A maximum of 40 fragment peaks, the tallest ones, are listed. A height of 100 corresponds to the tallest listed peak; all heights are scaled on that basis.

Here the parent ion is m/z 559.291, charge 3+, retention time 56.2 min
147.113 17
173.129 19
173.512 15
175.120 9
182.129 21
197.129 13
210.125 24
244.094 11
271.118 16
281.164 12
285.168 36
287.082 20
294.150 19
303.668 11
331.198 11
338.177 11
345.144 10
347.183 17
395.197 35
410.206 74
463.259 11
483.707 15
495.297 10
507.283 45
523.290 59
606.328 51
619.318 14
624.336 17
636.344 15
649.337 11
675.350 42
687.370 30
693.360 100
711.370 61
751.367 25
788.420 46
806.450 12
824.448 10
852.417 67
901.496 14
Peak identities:
y1	147.113
y2	294.150
y3	395.197
y5	636.344
y6	751.367
y7	852.417
b4	410.206
b5	523.290
b6	624.336
b7	711.370
b8	824.448
y3-CH4SO	331.198
y5-NH3	619.318
y6-CH4SO	687.370
y7-CH4SO	788.420
b2-H2O	210.125
b3-H2O	281.164
b6-H2O	606.328
b7-H2O	693.360
b8-H2O	806.450
a5	495.297
internal-DQ	244.094
internal-TDQ	345.144
Top candidate: QVAE(-18.01)LTSITDQLTM(+15.99)K
Confidence in the match: weak
Could also be: QVAELT(-18.01)SITDQLTM(+15.99)K - very weak; QVAELTS(-18.01)ITDQLTM(+15.99)K - very weak
Organism: Mytilus edulis | Measured neutral mass: 1674.851 Da

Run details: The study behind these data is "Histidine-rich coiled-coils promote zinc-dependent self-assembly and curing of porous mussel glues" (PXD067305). The sample material stems from Mytilus edulis. Digestion was done with trypsin. For these measurements the instrument was Orbitrap Fusion.